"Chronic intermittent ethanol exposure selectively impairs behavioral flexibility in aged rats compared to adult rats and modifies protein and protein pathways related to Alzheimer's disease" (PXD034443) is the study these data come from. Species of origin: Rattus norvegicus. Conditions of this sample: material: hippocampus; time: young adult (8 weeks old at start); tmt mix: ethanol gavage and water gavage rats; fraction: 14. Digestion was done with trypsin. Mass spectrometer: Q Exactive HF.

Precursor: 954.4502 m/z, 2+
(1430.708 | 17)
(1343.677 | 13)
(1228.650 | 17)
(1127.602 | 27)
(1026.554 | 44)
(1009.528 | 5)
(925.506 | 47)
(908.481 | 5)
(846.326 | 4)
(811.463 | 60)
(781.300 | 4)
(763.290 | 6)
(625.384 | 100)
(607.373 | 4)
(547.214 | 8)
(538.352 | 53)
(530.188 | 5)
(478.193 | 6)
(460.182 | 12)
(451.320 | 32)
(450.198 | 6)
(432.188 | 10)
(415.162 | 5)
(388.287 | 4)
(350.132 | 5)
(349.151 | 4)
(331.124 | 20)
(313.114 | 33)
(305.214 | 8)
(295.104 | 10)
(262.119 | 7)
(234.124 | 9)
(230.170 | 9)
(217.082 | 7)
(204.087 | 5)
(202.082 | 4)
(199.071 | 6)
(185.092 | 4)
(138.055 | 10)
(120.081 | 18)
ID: ESNFSDTTTNWSSK(+304.21)
Reliability: 0.99
Not ruled out: none
Modified residues: a TMTpro tag on K14 | Error: -0.6 ppm | Explained intensity: 90% | Backbone bonds with an ion: 12 of 13 | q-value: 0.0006 | Source protein: LMBR1 domain containing 2 (Lmbrd2, D3ZUP8) | Protein positions: 622-635 | Taxon: Rattus norvegicus | Precursor neutral mass: 1906.886 Da
Peaks accounted for:
120.081: imm F
199.071: b2-H2O
202.082: int(SN)
217.082: b2
234.124: int(NF-CO)
262.119: int(NF)
305.214: cleaved tag
313.114: b3-H2O
331.124: b3
349.151: int(SNF)
350.132: int(FSD)
450.198: a4
451.320: y1
460.182: b4-H2O
478.193: b4
538.352: y2
547.214: b5-H2O
607.373: y3-H2O
625.384: y3
763.290: b7-H2O
781.300: b7
811.463: y4
908.481: y5-NH3
925.506: y5
1009.528: y6-NH3
1026.554: y6
1127.602: y7
1228.650: y8
1343.677: y9
1430.708: y10